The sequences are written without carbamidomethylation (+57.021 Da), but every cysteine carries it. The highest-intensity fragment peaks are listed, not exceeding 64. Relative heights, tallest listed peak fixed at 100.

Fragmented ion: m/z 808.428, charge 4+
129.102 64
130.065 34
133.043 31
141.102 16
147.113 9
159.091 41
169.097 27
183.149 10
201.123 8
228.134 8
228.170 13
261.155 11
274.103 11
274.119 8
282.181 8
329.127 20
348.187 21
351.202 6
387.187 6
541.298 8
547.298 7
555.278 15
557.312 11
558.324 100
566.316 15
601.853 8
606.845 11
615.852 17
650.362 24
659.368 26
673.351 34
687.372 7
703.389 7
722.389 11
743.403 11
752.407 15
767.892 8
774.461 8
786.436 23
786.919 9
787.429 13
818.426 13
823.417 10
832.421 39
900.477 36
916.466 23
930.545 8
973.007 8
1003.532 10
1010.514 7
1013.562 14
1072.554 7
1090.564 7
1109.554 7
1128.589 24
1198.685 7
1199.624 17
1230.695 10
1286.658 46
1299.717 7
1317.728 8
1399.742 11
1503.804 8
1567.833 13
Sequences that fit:
1. KVPGAHAIGVNSVSWCPAISADLNLDPLSNK (90%)
Mods: only the fixed ones
Monoisotopic mass: 3229.6554 Da
Matched intensity: 85%
Cleavages seen: 20 of 30
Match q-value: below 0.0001
Protein match: Protein SEC13 homolog (LOC113505023, A0A7E5WRE9)
Protein positions: 145-175
Species: Trichoplusia ni
Measured neutral mass: 3229.683 Da
Stretches of unproven order: K1-V2, P3-I8, G9-V10, N11-S12, P17-A18, P27-L28
Marked peaks: 129.102 [y1-18], 133.043 [imm. C(cam)], 141.102 [internal PA-28], 147.113 [y1], 159.091 [imm. W], 169.097 [internal PA], 201.123 [internal IS], 228.134 [internal LN], 228.170 [b2], 261.155 [y2], 274.103 [internal SAD], 274.119 [internal SW], 282.181 [internal PAI], 329.127 [internal CPA], 348.187 [y3], 387.187 [internal ISAD], 541.298 [y5-17], 547.298 [internal PGAHAI], 555.278 [b16(3+)], 557.312 [b12-18(2+)], 558.324 [y5], 566.316 [b12(2+)], 606.845 [b13-18(2+)], 615.852 [b13(2+)], 650.362 [b14-18(2+)], 659.368 [b14(2+)], 673.351 [y6], 743.403 [b15-18(2+)], 752.407 [b15(2+)], 774.461 [b8], 786.436 [y7], 823.417 [b16-18(2+)], 832.421 [b16(2+)], 900.477 [y8], 916.466 [b18(2+)], 930.545 [b10], 973.007 [b19(2+)], 1013.562 [y9], 1109.554 [b22(2+)], 1128.589 [y10], 1199.624 [y11], 1230.695 [b13], 1286.658 [y12], 1299.717 [b14-18], 1317.728 [b14], 1399.742 [y13], 1503.804 [b15], 1567.833 [y15]

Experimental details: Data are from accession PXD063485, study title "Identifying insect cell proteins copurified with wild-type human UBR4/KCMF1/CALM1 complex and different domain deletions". This sample is of Trichoplusia ni origin. Recorded for this sample: strain: High Five cells; material: purified recombinant human UBR4/KCMF1/CALM1 complex with copurified insect proteins; extract: HisTrap affinity and size-exclusion purification. Cleavage enzyme: trypsin. For these measurements the instrument was Orbitrap Exploris 480 and fragmentation was done by HCD.